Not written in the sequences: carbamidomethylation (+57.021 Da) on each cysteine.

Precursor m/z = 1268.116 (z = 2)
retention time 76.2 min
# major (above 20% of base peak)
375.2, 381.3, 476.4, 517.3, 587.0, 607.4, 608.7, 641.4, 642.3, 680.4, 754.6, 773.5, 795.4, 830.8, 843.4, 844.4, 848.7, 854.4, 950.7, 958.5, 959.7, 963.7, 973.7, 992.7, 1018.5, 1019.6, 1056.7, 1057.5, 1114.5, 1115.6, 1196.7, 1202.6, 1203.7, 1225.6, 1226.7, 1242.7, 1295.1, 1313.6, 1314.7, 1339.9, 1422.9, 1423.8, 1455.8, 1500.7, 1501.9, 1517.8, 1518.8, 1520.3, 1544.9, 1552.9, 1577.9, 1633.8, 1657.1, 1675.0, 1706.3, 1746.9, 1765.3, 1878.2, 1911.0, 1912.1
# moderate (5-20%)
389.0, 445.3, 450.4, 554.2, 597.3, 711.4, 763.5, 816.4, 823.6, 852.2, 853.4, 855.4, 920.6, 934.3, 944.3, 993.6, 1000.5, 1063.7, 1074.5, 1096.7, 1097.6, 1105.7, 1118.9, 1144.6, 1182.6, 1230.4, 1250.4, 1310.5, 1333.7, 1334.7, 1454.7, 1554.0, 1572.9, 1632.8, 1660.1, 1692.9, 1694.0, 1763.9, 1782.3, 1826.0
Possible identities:
  IPTVTIFMDGFAQGVDYYNQQK (confident, 99%)
PTMs: none | Chemical formula: C116H171N27O35S | Calculated monoisotopic mass: 2534.2152 Da | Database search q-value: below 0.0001 | Precursor neutral mass: 2534.217 Da
Matched peaks:
* 1114.5 = y9
* 958.5 = y7
* 1018.5 = b9
* 1911.0 = y16
* 1517.8 = y13
* 1313.6 = y11
* 1242.7 = y10
* 1057.5 = y8
* 680.4 = y5
* 843.4 = y6
* 517.3 = y4
* 959.7 = y7 isotope
* 1912.1 = y16 isotope
* 754.6 = b7-H2O
* 607.4 = b6-H2O
* 1518.8 = y13 isotope
* 1577.9 = b15
* 1675.0 = b16-H2O
* 1019.6 = b9 isotope
* 1746.9 = y15-NH3
* 1115.6 = y9 isotope
* 844.4 = y6 isotope
* 597.3 = a6
* 1097.6 = y9-NH3
* 1763.9 = y15
* 1632.8 = y14
* 1000.5 = b9-H2O
* 1694.0 = b16 isotope
* 1692.9 = b16

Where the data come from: The biological source of the sample is Cutibacterium granulosum DSM 20700. The protease used was trypsin. Instrument: Orbitrap Fusion Lumos; fragmentation: CID. Expect fragment mass errors of up to 0.5 m/z.